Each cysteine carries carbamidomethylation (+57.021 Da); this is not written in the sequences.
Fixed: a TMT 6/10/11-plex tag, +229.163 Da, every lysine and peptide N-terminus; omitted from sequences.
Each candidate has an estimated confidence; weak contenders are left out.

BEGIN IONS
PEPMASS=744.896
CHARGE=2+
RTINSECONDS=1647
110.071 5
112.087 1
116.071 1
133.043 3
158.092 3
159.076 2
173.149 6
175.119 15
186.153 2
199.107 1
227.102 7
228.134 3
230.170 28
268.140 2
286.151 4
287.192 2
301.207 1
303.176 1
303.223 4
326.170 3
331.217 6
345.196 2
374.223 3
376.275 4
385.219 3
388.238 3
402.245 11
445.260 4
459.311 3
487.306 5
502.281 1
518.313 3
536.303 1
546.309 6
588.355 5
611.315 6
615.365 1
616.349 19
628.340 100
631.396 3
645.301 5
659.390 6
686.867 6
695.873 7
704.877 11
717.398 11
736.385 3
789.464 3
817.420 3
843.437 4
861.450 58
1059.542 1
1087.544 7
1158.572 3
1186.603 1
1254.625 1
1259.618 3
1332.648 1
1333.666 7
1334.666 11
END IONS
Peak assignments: 175.12: y1 +R, 303.18: y2 +Q, 402.25: y3 +V, 628.34: y5 +PE, 1158.57: y11, 331.22: b1 +T, 388.24: b2 +G, 445.26: b3 +G, 546.31: b4 +T, 659.39: b5 +L, 861.45: b7 +SD, 1087.54: b9 +PE, 1186.60: b10 +V, 158.09: y1-NH3, 286.15: y2-NH3, 385.22: y3-NH3, 611.32: y5-NH3, 843.44: b7-H2O, 303.22: a1, 518.31: a4, 631.40: a5, 1059.54: a9, 736.39: prec-NH3++, 159.08: GT internal, 199.11: PE-CO internal, 227.10: PE internal, 228.13: VQ internal, 326.17: PEV internal, 112.09: imm. R-NH3, 230.17: tag ion
Possible peptides: {"TGGTLSDPEVQR": 0.99}
Formula: C59[13C]4H106N17[15N]O23 | Bonds covered: 9 of 11 | Species: Rattus norvegicus | Neutral mass: 1487.777 Da

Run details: Derived from Rattus norvegicus. Digestion protease: trypsin. Spectra were recorded on Q Exactive using HCD fragmentation.